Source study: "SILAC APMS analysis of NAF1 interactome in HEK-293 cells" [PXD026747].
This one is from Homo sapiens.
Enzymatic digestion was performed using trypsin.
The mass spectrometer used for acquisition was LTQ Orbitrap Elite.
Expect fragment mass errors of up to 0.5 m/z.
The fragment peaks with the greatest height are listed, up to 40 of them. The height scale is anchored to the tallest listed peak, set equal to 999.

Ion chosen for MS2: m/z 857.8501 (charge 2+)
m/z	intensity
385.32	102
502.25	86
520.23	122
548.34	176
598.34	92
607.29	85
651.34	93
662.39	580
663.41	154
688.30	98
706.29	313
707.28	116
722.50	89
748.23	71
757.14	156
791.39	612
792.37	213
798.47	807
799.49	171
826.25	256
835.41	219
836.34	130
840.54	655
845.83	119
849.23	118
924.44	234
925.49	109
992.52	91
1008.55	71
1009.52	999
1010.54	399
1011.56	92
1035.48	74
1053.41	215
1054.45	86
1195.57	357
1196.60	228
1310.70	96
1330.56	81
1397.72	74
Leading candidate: AMDSDWFAENYM(ox)GR(+6)
Estimated probability: 99%
Other contenders: -
Elemental formula: C67[13C]6H101N19O25S2
Precursor error: -0.1 ppm
Share of listed intensity explained: 72%
Organism: Homo sapiens
Precursor neutral mass: 1713.686 Da
Order not fixed by the main ion series: A1-M2, F7-A8, M12-R14
Identified fragments:
m/z 385.32: y3
m/z 502.25: b5-18
m/z 520.23: b5
m/z 548.34: y4
m/z 598.34: y9(2+)
m/z 662.39: y5
m/z 663.41: y5 isotope
m/z 688.30: b6-18
m/z 706.29: b6
m/z 707.28: b6 isotope
m/z 757.14: y12(2+)
m/z 791.39: y6
m/z 792.37: y6 isotope
m/z 835.41: b7-18
m/z 836.34: b7-18 isotope
m/z 849.23: precursor-18(2+)
m/z 924.44: b8
m/z 925.49: b8 isotope
m/z 992.52: y8-17
m/z 1009.52: y8
m/z 1010.54: y8 isotope
m/z 1035.48: b9-18
m/z 1053.41: b9
m/z 1054.45: b9 isotope
m/z 1195.57: y9
m/z 1196.60: y9 isotope
m/z 1310.70: y10
m/z 1330.56: b11
m/z 1397.72: y11